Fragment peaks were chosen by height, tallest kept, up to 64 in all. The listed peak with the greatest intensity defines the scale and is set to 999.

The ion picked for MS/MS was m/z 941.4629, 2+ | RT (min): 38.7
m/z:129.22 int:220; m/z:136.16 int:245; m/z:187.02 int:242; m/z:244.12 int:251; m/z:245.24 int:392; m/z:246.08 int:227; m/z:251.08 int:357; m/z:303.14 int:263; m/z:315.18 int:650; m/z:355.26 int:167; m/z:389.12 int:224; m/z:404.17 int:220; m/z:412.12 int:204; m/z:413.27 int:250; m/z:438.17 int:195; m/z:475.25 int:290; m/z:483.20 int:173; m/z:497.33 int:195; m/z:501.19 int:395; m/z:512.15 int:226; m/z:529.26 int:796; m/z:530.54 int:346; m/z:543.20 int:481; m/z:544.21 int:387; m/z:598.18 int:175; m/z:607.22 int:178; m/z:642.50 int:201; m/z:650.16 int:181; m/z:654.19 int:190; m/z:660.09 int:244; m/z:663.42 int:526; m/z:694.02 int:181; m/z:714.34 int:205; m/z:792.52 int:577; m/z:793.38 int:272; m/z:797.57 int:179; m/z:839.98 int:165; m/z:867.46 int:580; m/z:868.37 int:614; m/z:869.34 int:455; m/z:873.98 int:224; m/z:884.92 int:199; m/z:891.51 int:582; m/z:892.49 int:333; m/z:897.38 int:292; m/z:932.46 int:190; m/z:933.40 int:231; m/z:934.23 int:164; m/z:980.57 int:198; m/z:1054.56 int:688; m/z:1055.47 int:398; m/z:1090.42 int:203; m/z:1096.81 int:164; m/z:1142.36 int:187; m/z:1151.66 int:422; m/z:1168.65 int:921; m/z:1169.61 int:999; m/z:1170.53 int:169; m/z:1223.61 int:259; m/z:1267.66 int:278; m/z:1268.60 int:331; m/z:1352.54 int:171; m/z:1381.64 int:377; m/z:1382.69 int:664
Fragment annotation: [(404.17, "y3"), (475.25, "y4"), (663.42, "y6"), (792.52, "y7"), (891.51, "y8"), (1054.56, "y9"), (1168.65, "y10"), (1267.66, "y11"), (1381.64, "y12"), (187.02, "b2"), (315.18, "b3"), (501.19, "b4"), (714.34, "b6"), (1090.42, "b9"), (483.20, "b4-H2O"), (598.18, "b5-NH3"), (932.46, "prec-H2O²⁺"), (136.16, "imm(Y)"), (793.38, "y7 iso1"), (892.49, "y8 iso1"), (1055.47, "y9 iso1")]
Peptide candidates:
1) ADQWNVNYVETSAKTR	99%
PTMs: none
Chemical formula: C81H124N24O28
Calculated monoisotopic mass: 1880.9017 Da
Precursor error: +5.1 ppm
Share of listed intensity explained: 38%
Bond coverage: 11 of 15
From protein: small monomeric GTPase (RALA, A0A8D0TBS4)
Location: 146-161
Organism: Sus scrofa
Stretches of unproven order: A1-D2, T11-S12, K14-R16

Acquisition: Species sampled: Sus scrofa domesticus. Experimental condition: strain: Duroc; material: seminal plasma extracellular vesicles; method: nano-LC C18, Orbitrap Fusion Lumos, positive mode, data-dependent acquisition. Digestion: trypsin. How were the ions fragmented? By HCD. Expect fragment mass errors of up to 0.5 m/z.